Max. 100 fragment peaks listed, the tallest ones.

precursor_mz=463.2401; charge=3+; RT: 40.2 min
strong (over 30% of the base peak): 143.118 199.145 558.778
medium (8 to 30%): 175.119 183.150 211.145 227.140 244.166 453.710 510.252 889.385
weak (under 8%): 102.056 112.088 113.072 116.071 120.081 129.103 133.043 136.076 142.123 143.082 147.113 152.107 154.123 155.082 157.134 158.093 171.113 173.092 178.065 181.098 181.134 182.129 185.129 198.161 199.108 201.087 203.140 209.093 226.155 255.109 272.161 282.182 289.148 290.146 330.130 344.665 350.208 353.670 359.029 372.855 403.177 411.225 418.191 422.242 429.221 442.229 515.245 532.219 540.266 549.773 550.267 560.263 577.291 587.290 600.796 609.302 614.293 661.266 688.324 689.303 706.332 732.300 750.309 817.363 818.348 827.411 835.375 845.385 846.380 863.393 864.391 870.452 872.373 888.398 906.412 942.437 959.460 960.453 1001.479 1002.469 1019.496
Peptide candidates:
* [Carbamidomethyl]-LTPLAEEMRDR, probability 0.85
Error: +4.3 ppm | Protein: Apolipoprotein A-I (APOA1, A0A9L0RR06) | Protein positions: 149-159 | Order not shown by the fragments: M8-R9
Identified fragments: {"102.056": "immonium E", "112.088": "immonium R-NH3", "143.118": "a1", "157.134": "int. LA-CO", "158.093": "y1-NH3", "171.113": "b1", "173.092": "int. AE-CO", "175.119": "y1", "181.098": "int. TP-H2O", "183.150": "int. PL-CO", "185.129": "int. LA", "199.108": "int. TP", "201.087": "int. AE", "211.145": "int. PL", "244.166": "a2", "272.161": "b2", "282.182": "int. PLA", "289.148": "y4²⁺", "290.146": "y2", "330.130": "int. AEE", "344.665": "y5-H2O²⁺", "353.670": "y5²⁺", "372.855": "y9³⁺", "403.177": "int. MRD", "411.225": "int. PLAE", "418.191": "y6²⁺", "429.221": "y3-NH3", "453.710": "y7²⁺", "510.252": "y8²⁺", "532.219": "int. EMRD", "540.266": "int. PLAEE", "550.267": "y9-NH3²⁺", "558.778": "y9²⁺", "560.263": "y4-NH3", "577.291": "y4", "609.302": "y10²⁺", "688.324": "y5-H2O", "689.303": "y5-NH3", "706.332": "y5", "817.363": "y6-H2O", "818.348": "y6-NH3", "835.375": "y6", "888.398": "y7-H2O", "889.385": "y7-NH3", "906.412": "y7", "1001.479": "y8-H2O", "1002.469": "y8-NH3", "1019.496": "y8"}

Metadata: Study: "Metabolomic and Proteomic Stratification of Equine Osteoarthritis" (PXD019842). Derived from Equus caballus. Recorded for this sample: material: synovial fluid; extract: ProteoMiner depleted. Digestion of the proteins employed trypsin. Mass spectrometer: Q Exactive.